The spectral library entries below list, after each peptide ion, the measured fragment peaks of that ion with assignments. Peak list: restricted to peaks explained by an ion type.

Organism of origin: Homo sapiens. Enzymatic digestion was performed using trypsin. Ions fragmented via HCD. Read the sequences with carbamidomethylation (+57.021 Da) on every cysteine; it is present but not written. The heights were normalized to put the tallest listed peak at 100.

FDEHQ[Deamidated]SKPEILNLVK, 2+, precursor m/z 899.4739
110.071	44	immonium H
120.081	12	immonium F
129.102	33	y1-H2O
130.087	20	y1-NH3
147.113	45	y1
200.140	18	LN-CO internal
227.103	42	PE internal
228.134	33	LN internal
239.114	14	EH-CO internal
246.182	52	y2
249.099	24	EH-H2O internal
263.103	19	b2
267.109	77	EH internal
340.187	42	PEI internal
341.219	26	ILN internal
359.266	28	y3
382.136	11	DEH internal
396.151	27	EHQ[Deamidated] internal
453.271	18	PEIL internal
473.309	37	y4
482.236	13	HQ[Deamidated]SK internal
501.210	65	a4
529.205	77	b4
550.239	13	b9++
567.315	28	PEILN internal
586.393	26	y5
597.774	12	b10-H2O++
606.780	28	b10++
630.252	37	a5
658.247	100	b5
663.323	18	b11++
680.398	26	PEILNL internal
699.477	16	y6
703.904	25	y12++
711.832	33	b12-NH3++
720.344	32	b12++
727.267	16	b6-H2O
745.280	46	b6
768.371	13	b13-NH3++
768.433	12	y13++
776.886	27	b13++
873.374	43	b7
925.572	95	y8
1053.667	19	y9
1099.467	19	b9
1140.699	59	y10
1212.555	23	b10
1269.743	32	y11
1325.639	17	b11
1439.682	16	b12
Confidence: confident, 99%

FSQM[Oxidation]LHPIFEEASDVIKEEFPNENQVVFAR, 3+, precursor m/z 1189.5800
175.118	14	y1
242.186	9	IK internal
246.155	7	y2
363.165	8	b3
393.222	15	y3
510.200	12	b4
534.256	12	KEEF internal
623.282	11	b5
696.342	9	b6-CH4SO
732.352	20	a6
760.344	40	b6
815.864	16	b14-H2O++
824.868	22	b14++
853.928	25	y14++
874.395	6	b15++
1050.513	11	b18-H2O++
1059.518	10	b18++
1124.031	23	b19++
1152.075	5	y20-H2O++
1156.560	5	y10-NH3
1157.553	6	y10-NH3 isotope
1168.243	32	prec-CH4SO+++
1168.580	78	prec-CH4SO+++ isotope
1173.599	100	y10
1183.580	6	prec-H2O+++
1183.907	27	prec-NH3+++
1197.569	21	b20++
1246.605	5	b10
1320.669	40	y11
1395.685	10	y24-NH3++
1404.195	46	y24++
1449.706	19	y12
1472.723	17	y25++
1578.754	26	y13
1648.731	11	b14
1706.845	14	y14
1747.792	8	b15
1860.870	12	b16
Confidence: confident, 99%

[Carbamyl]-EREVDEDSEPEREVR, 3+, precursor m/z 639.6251
175.119	20	y1
274.187	32	y2
280.169	7	y4++
384.704	8	y6-NH3++
393.216	25	y6++
501.254	53	y8++
558.769	7	y9++
582.273	8	y14+++
614.283	3	y10-H2O++
623.288	18	y10++
633.949	74	prec-NH3+++
634.283	100	prec-NH3+++ isotope
655.268	6	b5-NH3
672.292	10	b5
680.806	3	y11++
768.400	10	y6-NH3
794.857	3	y13++
801.334	6	b6
813.834	7	b13-NH3++
814.333	10	b13-NH3++ isotope
822.348	10	b13++
822.853	13	b13++ isotope
899.337	12	b7-NH3
916.365	14	b7
1115.421	6	b9-NH3
1132.438	2	b9
Confidence: confident, 99%

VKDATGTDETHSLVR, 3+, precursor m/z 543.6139
102.055	25	immonium E
110.072	43	immonium H
175.119	80	y1
228.170	30	b2
306.185	26	y5++
356.706	23	y6++
387.271	20	y3
474.303	90	y4
510.590	60	y14+++
529.268	29	y9++
548.775	24	y10-H2O++
557.777	61	y10++
572.303	20	b6
599.297	36	y11-H2O++
608.301	88	y11++
611.362	58	y5
634.815	19	y12-H2O++
643.817	47	y12++
692.329	43	y13-H2O++
701.332	100	y13++
712.411	48	y6
841.448	35	y7
956.479	52	y8
1057.526	19	y9
1114.547	55	y10
Confidence: confident, 99%